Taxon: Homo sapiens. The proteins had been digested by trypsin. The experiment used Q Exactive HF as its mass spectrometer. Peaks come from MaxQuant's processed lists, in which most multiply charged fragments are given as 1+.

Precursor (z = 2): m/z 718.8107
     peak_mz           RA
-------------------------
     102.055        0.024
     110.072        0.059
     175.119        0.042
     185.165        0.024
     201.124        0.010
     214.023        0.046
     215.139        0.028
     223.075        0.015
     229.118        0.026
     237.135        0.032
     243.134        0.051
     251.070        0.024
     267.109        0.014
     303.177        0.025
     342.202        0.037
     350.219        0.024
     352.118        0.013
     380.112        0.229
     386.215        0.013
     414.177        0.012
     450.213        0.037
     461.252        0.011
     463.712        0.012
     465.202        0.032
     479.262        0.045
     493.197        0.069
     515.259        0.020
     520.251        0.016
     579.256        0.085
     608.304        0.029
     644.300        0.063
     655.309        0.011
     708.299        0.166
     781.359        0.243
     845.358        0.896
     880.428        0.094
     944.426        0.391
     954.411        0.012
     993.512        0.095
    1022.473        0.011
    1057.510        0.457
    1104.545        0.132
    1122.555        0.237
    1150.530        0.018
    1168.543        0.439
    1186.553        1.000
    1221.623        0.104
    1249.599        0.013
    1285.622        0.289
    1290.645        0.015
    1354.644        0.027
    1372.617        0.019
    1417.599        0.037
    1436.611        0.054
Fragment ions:
175.119  y1
303.177  y2
450.213  y3
579.256  y4
708.299  y5
845.358  y6
944.426  y7
1057.510  y8
1186.553  y9
1285.622  y10
251.070  b2
380.112  b3
493.197  b4
386.215  y3-CH4SO
515.259  y4-CH4SO
644.300  y5-CH4SO
781.359  y6-CH4SO
414.177  y6-H2O++
880.428  y7-CH4SO
463.712  y7-H2O++
993.512  y8-CH4SO
520.251  y8-H2O++
1122.555  y9-CH4SO
1168.543  y9-H2O
1221.623  y10-CH4SO
223.075  a2
352.118  a3
465.202  a4
1436.611  precursor
201.124  int(VE-CO)
215.139  int(EL-CO)
229.118  int(VE)
237.135  int(VH)
243.134  int(EL)
267.109  int(HE)
342.202  int(VEL)
350.219  int(LVH)
479.262  int(ELVH)
102.055  E immonium
110.072  H immonium
Assignment: C(triox)VELVHEEM(ox)QR
Confidence in the match: 0.90
Other contenders: none in contention
Modifications: trioxidation on C1 and oxidation on M9; Chemical formula: C56H93N17O23S2; Monoisotopic mass: 1435.6072 Da; Intensity explained: 93%; Backbone bonds with an ion: 10 of 10; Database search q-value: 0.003; Protein match: Dynamin-1-like protein (DNM1L, O00429); Species: Homo sapiens; Neutral mass: 1435.607 Da; Order taken from the database: none